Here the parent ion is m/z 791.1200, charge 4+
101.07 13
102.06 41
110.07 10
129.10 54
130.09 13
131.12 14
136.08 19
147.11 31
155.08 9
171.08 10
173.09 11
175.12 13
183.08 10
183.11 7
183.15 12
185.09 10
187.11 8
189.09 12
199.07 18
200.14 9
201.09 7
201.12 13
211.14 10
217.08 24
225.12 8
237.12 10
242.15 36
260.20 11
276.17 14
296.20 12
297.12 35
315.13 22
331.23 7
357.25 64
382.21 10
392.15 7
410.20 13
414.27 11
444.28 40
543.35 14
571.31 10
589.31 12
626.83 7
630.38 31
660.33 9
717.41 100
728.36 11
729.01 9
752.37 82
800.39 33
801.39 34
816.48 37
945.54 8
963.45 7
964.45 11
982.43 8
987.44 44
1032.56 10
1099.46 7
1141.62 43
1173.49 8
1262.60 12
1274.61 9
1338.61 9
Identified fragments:
  147.11 y1 +K
  260.20 y2 +L
  357.25 y3 +P
  444.28 y4 +S
  543.35 y5 +V
  630.38 y6 +S
  717.41 y7 +S
  816.48 y8 +V
  1032.56 y10 +SE
  201.09 b2 +EA
  315.13 b3 +N
  129.10 y1-H2O
  130.09 y1-NH3
  183.08 b2-H2O
  297.12 b3-H2O
  410.20 b4-H2O
  1099.46 b20-H2O++
  102.06 a1
  173.09 a2
  171.08 int ST-H2O
  183.15 int PL-CO
  185.09 int SP
  187.11 int VS
  189.09 int ST
  199.07 int SE-H2O
  211.14 int PL
  217.08 int SE
  242.15 int LQ
  101.07 imm. Q
  110.07 imm. H
Suggested sequence: EANLQQNEEKNHSDSSTSESEVSSVSPLK at M+1 - very likely
Matched intensity: 57%; Protein match: Serine/threonine-protein phosphatase 4 regulatory subunit 2 (PPP4R2, Q9NY27); Residues: 201-229; Protein's organism: Homo sapiens

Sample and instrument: Sample from Homo sapiens. Experimental condition: material: peripheral blood mononuclear cells; treatment: untreated control; extract: cytoplasmic proteins; method: LC-MS/MS, Q Exactive. The proteins underwent trypsin digestion. Fragmentation: HCD.